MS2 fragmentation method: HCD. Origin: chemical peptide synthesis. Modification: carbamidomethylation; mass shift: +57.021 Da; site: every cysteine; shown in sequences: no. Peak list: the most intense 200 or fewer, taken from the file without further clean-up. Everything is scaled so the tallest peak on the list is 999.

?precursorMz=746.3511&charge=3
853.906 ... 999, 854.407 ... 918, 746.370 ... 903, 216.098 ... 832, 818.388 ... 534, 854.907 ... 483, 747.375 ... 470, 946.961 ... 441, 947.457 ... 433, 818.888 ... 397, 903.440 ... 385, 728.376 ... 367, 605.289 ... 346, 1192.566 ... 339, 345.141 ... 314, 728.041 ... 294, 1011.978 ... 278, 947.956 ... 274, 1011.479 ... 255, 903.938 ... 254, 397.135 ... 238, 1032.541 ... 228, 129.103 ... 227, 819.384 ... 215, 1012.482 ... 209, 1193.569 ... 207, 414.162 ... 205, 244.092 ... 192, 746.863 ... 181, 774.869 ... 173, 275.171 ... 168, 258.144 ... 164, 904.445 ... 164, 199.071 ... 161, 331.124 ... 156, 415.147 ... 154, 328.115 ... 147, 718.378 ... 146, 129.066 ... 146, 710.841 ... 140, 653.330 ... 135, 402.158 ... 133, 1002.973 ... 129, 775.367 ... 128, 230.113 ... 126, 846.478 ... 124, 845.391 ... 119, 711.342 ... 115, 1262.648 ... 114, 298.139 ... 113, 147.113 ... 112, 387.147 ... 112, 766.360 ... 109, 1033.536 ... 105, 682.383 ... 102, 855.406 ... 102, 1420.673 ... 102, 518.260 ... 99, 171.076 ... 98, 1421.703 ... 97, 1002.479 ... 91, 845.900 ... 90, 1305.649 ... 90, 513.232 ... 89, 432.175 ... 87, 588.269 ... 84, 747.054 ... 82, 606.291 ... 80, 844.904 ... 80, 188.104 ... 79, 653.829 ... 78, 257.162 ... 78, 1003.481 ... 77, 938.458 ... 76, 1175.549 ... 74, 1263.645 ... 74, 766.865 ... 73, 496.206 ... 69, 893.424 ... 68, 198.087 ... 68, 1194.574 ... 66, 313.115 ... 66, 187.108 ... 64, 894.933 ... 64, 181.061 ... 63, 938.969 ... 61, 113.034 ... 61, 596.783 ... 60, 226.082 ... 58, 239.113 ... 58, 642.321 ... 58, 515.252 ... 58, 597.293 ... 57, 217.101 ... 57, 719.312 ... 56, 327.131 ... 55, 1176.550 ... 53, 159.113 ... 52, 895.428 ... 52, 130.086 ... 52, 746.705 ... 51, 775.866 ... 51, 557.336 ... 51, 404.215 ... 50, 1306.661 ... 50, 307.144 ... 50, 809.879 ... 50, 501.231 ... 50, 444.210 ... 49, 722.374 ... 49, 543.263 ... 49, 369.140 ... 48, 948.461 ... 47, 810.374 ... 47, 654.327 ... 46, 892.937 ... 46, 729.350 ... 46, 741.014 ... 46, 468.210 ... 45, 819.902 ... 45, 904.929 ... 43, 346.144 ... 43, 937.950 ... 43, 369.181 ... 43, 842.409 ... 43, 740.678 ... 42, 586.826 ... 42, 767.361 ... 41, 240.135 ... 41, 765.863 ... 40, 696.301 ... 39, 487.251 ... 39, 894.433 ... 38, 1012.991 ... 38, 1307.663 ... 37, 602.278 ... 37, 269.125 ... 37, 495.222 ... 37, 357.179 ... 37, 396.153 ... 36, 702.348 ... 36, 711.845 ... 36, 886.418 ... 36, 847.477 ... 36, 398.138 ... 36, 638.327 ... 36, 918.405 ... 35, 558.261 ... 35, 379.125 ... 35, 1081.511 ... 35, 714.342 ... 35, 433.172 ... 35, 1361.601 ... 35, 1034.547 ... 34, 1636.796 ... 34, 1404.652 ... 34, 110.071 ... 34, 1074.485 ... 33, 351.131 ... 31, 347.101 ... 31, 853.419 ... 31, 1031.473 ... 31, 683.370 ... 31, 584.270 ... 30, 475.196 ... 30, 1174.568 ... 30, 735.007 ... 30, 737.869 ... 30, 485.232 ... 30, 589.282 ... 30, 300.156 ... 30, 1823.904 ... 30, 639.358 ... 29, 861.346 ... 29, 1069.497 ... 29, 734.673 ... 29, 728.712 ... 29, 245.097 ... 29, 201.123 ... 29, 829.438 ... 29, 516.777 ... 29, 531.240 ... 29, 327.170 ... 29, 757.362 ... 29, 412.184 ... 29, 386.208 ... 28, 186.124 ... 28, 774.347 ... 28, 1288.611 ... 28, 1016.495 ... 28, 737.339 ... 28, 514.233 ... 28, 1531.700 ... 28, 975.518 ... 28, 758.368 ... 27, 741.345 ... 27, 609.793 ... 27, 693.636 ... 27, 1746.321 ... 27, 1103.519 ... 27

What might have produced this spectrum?
TNESVASQDICGEKISNEQK (99%)

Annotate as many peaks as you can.
147.11: y1, 275.17: y2, 404.22: y3, 518.26: y4, 605.29: y5, 718.38: y6, 846.48: y7, 975.52: y8, 1032.54: y9, 516.78: y9++, 1192.57: y10, 596.78: y10++, 1305.65: y11, 653.33: y11++, 1420.67: y12, 710.84: y12++, 774.87: y13++, 818.39: y14++, 853.91: y15++, 903.44: y16++, 946.96: y17++, 1011.48: y18++, 216.10: b2, 345.14: b3, 432.18: b4, 531.24: b5, 602.28: b6, 129.10: y1-H2O, 130.09: y1-NH3, 257.16: y2-H2O, 258.14: y2-NH3, 386.21: y3-H2O, 501.23: y4-NH3, 588.27: y5-NH3, 829.44: y7-NH3, 1174.57: y10-H2O, 1175.55: y10-NH3, 1288.61: y11-NH3, 1531.70: y13-NH3, 765.86: y13-H2O++, 766.36: y13-NH3++, 809.88: y14-NH3++, 844.90: y15-H2O++, 845.39: y15-NH3++, 894.93: y16-NH3++, 937.95: y17-H2O++, 1002.48: y18-H2O++, 1002.97: y18-NH3++, 198.09: b2-H2O, 199.07: b2-NH3, 327.13: b3-H2O, 328.12: b3-NH3, 414.16: b4-H2O, 415.15: b4-NH3, 513.23: b5-H2O, 584.27: b6-H2O, 188.10: a2, 740.68: prec-NH3+++, 159.11: internal SV-CO, 187.11: internal SV, 201.12: internal IS, 226.08: internal NE-H2O, 244.09: internal NE, 313.12: internal NES-H2O, 331.12: internal NES, 347.10: internal CGE, 357.18: internal QDI, 444.21: internal SQDI, 475.20: internal CGEK, 217.10: b2 isotope, 245.10: internal NE isotope, 346.14: b3 isotope, 514.23: b5-H2O isotope, 606.29: y5 isotope, 653.83: y11++ isotope, 654.33: y11++ 2nd isotope, 711.34: y12++ isotope, 711.85: y12++ 2nd isotope, 741.01: prec-NH3+++ isotope, 741.35: prec-NH3+++ 2nd isotope, 766.87: y13-NH3++ isotope, 767.36: y13-NH3++ 2nd isotope, 775.37: y13++ isotope, 775.87: y13++ 2nd isotope, 810.37: y14-NH3++ isotope, 818.89: y14++ isotope, 819.38: y14++ 2nd isotope, 845.90: y15-NH3++ isotope, 847.48: y7 isotope, 854.41: y15++ isotope, 854.91: y15++ 2nd isotope, 855.41: y15++ 3rd isotope, 895.43: y16-NH3++ isotope, 903.94: y16++ isotope, 904.45: y16++ 2nd isotope, 938.46: y17-H2O++ isotope, 947.46: y17++ isotope, 947.96: y17++ 2nd isotope, 948.46: y17++ 3rd isotope, 1003.48: y18-NH3++ isotope, 1011.98: y18++ isotope, 1012.48: y18++ 2nd isotope, 1012.99: y18++ 3rd isotope, 1033.54: y9 isotope, 1034.55: y9 2nd isotope, 1176.55: y10-NH3 isotope, 1193.57: y10 isotope, 1194.57: y10 2nd isotope, 1306.66: y11 isotope, 1307.66: y11 2nd isotope

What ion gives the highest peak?
The annotation at m/z 853.906 is y15++, which stands for the last 15 residues (ASQDICGEKISNEQK), charge 2+.

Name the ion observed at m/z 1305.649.
For m/z 1305.649, the assignment is y11: the last 11 residues (ICGEKISNEQK), charge 1+.

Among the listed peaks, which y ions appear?
y1, y2, y3, y4, y5, y6, y7, y8, y9, y10, y11, y12, y13, y14, y15, y16, y17 and y18.

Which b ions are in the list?
b2, b3, b4, b5 and b6.